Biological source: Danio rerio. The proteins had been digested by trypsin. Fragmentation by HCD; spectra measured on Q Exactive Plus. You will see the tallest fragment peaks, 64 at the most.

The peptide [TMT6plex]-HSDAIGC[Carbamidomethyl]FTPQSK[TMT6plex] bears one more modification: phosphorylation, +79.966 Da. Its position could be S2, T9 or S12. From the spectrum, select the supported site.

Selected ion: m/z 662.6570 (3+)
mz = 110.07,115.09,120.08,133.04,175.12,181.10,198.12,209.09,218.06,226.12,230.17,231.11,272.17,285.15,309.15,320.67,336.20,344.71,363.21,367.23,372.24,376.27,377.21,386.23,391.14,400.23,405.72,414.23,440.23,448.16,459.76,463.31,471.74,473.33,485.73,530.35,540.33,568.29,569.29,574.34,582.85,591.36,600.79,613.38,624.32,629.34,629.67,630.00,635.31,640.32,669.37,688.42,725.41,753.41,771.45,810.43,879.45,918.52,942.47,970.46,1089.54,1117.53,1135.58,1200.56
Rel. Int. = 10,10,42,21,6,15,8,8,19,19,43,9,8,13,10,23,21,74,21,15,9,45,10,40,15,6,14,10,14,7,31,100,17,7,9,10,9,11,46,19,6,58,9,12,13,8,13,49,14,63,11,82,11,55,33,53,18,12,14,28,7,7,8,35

There is a fit between y(4)++ at 344.71, y(2) at 463.31 and y(4) at 688.42 and T9, and none between y(4)++ at 344.71, y(2) at 463.31 and y(4) at 688.42 and S12. Take b(4) at 640.32, b(5) at 753.41 and b(6) at 810.43: this evidence fits T9 and not S2. Site assignment: T9 ([TMT6plex]-HSDAIGC[Carbamidomethyl]FT[Phospho]PQSK[TMT6plex]).

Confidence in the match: 0.99
Interpreted peaks: {"376.27": "y(1)", "463.31": "y(2)", "591.36": "y(3)", "688.42": "y(4)", "344.71": "y(4)++", "367.23": "b(1)", "569.29": "b(3)", "285.15": "b(3)++", "640.32": "b(4)", "320.67": "b(4)++", "753.41": "b(5)", "377.21": "b(5)++", "810.43": "b(6)", "405.72": "b(6)++", "970.46": "b(7)", "485.73": "b(7)++", "1117.53": "b(8)", "574.34": "y(3)-NH3", "336.20": "y(4)-NH3++", "771.45": "y(5)-H3PO4", "386.23": "y(5)-H3PO4++", "918.52": "y(6)-H3PO4", "459.76": "y(6)-H3PO4++", "1135.58": "y(8)-H3PO4", "568.29": "y(8)-H3PO4++", "1200.56": "b(9)-H3PO4", "600.79": "b(9)-H3PO4++", "725.41": "a(5)", "942.47": "a(7)", "1089.54": "a(8)", "630.00": "precursor-H3PO4+++", "198.12": "int PQ-CO", "218.06": "int GC[Carbamidomethyl]", "226.12": "int PQ", "110.07": "Imm-H", "120.08": "Imm-F", "133.04": "Imm-C(cam)", "230.17": "whole tag"}